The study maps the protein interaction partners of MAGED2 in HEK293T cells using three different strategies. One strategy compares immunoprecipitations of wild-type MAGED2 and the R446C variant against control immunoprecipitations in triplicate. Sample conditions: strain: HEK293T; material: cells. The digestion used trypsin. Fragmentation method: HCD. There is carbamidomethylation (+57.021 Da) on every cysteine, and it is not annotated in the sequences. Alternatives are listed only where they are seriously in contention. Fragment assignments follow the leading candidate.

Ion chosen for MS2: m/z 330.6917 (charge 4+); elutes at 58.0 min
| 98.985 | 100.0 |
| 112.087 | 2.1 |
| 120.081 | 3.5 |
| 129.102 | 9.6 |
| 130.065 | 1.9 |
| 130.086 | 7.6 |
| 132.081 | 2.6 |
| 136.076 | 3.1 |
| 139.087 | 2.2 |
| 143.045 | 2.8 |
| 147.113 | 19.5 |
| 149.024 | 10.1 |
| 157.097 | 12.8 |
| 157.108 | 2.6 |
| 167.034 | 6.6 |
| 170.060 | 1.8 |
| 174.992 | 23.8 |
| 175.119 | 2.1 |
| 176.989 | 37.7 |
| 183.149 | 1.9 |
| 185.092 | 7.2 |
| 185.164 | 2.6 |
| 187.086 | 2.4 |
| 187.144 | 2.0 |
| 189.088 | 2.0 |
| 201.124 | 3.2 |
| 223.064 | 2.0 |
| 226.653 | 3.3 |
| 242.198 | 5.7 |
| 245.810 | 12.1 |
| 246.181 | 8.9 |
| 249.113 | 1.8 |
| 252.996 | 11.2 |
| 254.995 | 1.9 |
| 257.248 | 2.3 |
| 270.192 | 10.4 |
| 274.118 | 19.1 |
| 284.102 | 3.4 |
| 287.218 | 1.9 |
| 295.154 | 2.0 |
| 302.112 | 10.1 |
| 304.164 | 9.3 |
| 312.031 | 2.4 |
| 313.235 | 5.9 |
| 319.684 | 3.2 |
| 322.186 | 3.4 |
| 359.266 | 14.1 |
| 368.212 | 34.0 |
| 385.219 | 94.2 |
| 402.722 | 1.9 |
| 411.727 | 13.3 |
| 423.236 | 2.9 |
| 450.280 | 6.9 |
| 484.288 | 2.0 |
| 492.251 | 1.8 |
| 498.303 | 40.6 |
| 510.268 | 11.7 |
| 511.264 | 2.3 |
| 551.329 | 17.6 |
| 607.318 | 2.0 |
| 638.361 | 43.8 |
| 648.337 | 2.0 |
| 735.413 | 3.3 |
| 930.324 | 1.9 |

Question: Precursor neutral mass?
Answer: The expression (m/z − 1.00728) × 4 evaluates to 1318.738 Da.

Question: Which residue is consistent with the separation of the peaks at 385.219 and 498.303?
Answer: Between the peaks lies a gap of 113.084, matching leucine or isoleucine (L/I), for which the residue mass is 113.084.

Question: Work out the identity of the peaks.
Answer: y1 147.113, y3 450.280, y4 551.329, y5 638.361, y5++ 319.684, y6 735.413, y6++ 368.212, y6+++ 245.810, y7++ 411.727, b2 270.192, b3 385.219, b4 498.303, y1-H2O 129.102, y1-NH3 130.086, y7-H2O++ 402.722, a2 242.198, int. SP-CO 157.097, int. SP 185.092, int. ST 189.088, int. IS 201.124, imm(R-NH3) 112.087, imm(F) 120.081

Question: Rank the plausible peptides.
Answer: RIDISPSTFRK
Match probability: 99%
Other possibilities: none in contention

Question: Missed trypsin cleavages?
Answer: Total missed: 2 (after R1 and R10).